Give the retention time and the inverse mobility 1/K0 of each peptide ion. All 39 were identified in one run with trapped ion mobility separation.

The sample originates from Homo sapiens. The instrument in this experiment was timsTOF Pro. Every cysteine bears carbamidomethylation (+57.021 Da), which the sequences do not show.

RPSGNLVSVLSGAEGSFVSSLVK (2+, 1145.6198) RT 94.9 min; 1/K0 = 1.268
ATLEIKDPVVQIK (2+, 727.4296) RT 55.7 min; 1/K0 = 1.052
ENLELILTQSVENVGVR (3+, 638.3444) RT 90.5 min; 1/K0 = 0.892
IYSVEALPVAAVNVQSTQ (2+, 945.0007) RT 80.9 min; 1/K0 = 1.155
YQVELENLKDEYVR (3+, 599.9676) RT 57.6 min; 1/K0 = 0.880
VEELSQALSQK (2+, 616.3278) RT 40.7 min; 1/K0 = 0.951
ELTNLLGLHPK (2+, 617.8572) RT 55.5 min; 1/K0 = 0.977
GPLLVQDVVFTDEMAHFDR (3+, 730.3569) RT 87.3 min; 1/K0 = 0.966
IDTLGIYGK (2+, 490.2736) RT 47.0 min; 1/K0 = 0.852
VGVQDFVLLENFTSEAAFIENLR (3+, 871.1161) RT 111.1 min; 1/K0 = 0.953
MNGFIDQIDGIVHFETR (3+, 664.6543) RT 87.9 min; 1/K0 = 0.925
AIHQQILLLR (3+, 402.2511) RT 46.7 min; 1/K0 = 0.775
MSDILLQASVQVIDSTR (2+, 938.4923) RT 91.8 min; 1/K0 = 1.142
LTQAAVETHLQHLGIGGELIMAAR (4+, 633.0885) RT 72.1 min; 1/K0 = 0.928
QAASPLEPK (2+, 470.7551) RT 23.0 min; 1/K0 = 0.854
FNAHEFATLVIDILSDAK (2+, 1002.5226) RT 109.0 min; 1/K0 = 1.204
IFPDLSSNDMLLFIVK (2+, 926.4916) RT 105.8 min; 1/K0 = 1.141
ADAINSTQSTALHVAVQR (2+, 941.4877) RT 43.5 min; 1/K0 = 1.238
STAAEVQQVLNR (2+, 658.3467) RT 44.9 min; 1/K0 = 0.965
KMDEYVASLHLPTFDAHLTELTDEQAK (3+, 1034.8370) RT 78.5 min; 1/K0 = 1.082
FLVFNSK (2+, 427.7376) RT 50.9 min; 1/K0 = 0.783
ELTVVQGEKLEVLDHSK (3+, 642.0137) RT 50.6 min; 1/K0 = 0.932
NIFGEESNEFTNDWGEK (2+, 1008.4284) RT 70.8 min; 1/K0 = 1.169
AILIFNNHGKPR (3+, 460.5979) RT 31.8 min; 1/K0 = 0.795
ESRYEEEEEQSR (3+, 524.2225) RT 16.5 min; 1/K0 = 0.783
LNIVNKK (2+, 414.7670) RT 10.8 min; 1/K0 = 0.783
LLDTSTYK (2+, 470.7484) RT 31.5 min; 1/K0 = 0.815
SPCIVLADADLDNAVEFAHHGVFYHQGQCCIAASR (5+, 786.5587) RT 77.7 min; 1/K0 = 1.011
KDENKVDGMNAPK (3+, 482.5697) RT 15.8 min; 1/K0 = 0.801
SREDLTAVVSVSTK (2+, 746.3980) RT 43.8 min; 1/K0 = 1.017
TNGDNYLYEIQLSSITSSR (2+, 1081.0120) RT 79.4 min; 1/K0 = 1.222
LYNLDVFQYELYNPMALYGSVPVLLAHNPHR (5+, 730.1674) RT 105.4 min; 1/K0 = 0.974
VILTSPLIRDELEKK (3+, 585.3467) RT 54.5 min; 1/K0 = 0.884
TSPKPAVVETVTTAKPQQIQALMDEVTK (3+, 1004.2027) RT 74.6 min; 1/K0 = 1.080
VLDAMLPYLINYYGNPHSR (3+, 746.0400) RT 89.0 min; 1/K0 = 0.980
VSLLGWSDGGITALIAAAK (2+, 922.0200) RT 103.9 min; 1/K0 = 1.134
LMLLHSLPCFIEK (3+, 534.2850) RT 77.1 min; 1/K0 = 0.817
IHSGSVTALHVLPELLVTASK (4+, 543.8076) RT 72.9 min; 1/K0 = 0.847
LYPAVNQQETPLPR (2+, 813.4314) RT 50.8 min; 1/K0 = 1.060